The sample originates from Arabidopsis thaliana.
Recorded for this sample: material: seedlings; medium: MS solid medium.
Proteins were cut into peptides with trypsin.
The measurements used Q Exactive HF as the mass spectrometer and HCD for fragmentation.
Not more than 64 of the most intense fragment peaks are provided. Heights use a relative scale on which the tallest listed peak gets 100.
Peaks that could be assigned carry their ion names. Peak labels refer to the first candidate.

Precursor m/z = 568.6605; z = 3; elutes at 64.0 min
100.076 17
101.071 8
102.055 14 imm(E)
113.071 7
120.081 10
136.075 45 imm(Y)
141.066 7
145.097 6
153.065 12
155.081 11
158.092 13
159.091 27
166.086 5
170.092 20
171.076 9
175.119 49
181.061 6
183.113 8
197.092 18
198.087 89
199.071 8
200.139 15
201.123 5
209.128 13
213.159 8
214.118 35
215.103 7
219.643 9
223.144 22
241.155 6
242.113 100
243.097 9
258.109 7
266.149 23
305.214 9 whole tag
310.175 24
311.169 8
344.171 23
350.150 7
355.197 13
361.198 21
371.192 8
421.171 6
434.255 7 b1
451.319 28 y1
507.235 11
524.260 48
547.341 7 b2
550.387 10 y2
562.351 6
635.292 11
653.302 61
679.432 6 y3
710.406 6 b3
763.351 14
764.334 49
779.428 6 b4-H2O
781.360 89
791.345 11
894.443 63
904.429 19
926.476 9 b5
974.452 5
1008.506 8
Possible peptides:
1) (+304.21)-ELYSEVEVK(+304.21) 0.90
Mods: a TMTpro tag on the N-terminus and a TMTpro tag on K9; Elemental formula: C65[13C]14H128N12[15N]4O24; Calculated mass: 1702.9638 Da; Error: -2.4 ppm; Intensity explained: 12%; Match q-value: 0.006; Order not shown by the fragments: S4-E5